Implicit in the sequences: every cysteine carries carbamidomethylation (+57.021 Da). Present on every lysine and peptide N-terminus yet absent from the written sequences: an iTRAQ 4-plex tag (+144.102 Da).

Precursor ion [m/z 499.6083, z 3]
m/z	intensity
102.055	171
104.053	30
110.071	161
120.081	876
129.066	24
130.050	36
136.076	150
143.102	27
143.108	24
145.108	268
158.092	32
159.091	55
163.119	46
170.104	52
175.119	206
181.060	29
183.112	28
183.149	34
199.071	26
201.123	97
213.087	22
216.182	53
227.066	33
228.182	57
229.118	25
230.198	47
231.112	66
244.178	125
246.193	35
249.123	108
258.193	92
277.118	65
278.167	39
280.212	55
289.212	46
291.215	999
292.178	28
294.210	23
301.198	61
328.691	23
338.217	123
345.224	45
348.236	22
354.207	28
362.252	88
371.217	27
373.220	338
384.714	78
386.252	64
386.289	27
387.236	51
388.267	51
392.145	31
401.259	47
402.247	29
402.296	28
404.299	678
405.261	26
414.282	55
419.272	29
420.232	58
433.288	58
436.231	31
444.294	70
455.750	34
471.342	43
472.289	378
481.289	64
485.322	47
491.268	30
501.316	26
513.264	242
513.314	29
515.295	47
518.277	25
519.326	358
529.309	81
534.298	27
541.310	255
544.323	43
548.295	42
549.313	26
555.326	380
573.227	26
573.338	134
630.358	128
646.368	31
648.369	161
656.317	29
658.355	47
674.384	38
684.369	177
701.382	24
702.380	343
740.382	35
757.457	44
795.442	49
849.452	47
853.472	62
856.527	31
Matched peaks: 291.215 is y1+ +K; 404.299 is y2+ +I; 519.326 is y3+ +D; 648.369 is y4+ +E; 795.442 is y5+ +F; 513.264 is y7++ +TE; 244.178 is b1+ +V; 373.220 is b2+ +E; 472.289 is b3+ +V; 573.338 is b4+ +T; 702.380 is b5+ +E; 849.452 is b6+ +F; 386.289 is y2-H2O+; 501.316 is y3-H2O+; 630.358 is y4-H2O+; 555.326 is b4-H2O+; 684.369 is b5-H2O+; 216.182 is a1+; 345.224 is a2+; 444.294 is a3+; 674.384 is a5+; 183.112 is internal VT-H2O; 201.123 is internal VT; 229.118 is internal EV; 249.123 is internal EF-CO; 277.118 is internal EF; 392.145 is internal FED; 102.055 is immonium E; 120.081 is immonium F; 145.108 is tag ion
Possible identities:
1) VEVTEFEDIK (confident, 99%)
Molecular formula: C62[13C]6H109N13[15N]2O22
Calculated mass: 1495.8014 Da
Intensity explained: 64%
Cleavages seen: 9 of 9
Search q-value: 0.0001
Measured neutral mass: 1495.803 Da
Residues whose order the peaks leave open: none

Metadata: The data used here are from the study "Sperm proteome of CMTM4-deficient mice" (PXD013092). Organism of origin: Mus musculus. Cmtm4 knockout mice made by CRISPR-Cas9 show male infertility. Sperm proteins from pooled knockout and wild-type mice were compared by iTRAQ-labelled quantitative proteomics. Sample conditions: material: sperm; itraq mix: Cmtm4 knockout and wild type. Digestion enzyme: trypsin. Instrument: Q Exactive.